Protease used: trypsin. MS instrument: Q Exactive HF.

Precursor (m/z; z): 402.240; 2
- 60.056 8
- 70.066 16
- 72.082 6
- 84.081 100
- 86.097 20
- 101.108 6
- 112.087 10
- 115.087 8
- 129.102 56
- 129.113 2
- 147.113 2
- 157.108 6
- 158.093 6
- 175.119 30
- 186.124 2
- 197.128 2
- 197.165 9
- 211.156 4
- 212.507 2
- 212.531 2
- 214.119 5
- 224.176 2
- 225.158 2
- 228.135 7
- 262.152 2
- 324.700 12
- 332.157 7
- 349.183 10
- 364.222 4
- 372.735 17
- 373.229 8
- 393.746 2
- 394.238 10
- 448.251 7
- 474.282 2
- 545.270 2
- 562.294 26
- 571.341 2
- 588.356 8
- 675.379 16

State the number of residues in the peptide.
7 residues.

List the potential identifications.
KLNVSSR - very strong

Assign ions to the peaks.
175.119 y1, 262.152 y2, 349.183 y3, 448.251 y4, 562.294 y5, 675.379 y6, 157.108 y1-18, 158.093 y1-17, 332.157 y3-17, 545.270 y5-17, 224.176 b2-18, 225.158 b2-17, 101.108 a1, 72.082 imm V, 84.081 imm K-17, 86.097 imm L/I, 112.087 imm R-17, 129.113 imm R

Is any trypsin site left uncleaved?
1 altogether: after K1.

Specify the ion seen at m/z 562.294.
m/z 562.294: y5, the last 5 residues (NVSSR), charge 1+.

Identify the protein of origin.
LuxR family transcriptional regulator (HYPDE_38808, N0BG54, Hyphomicrobium denitrificans), residues 196 to 202.

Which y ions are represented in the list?
y1, y2, y3, y4, y5 and y6.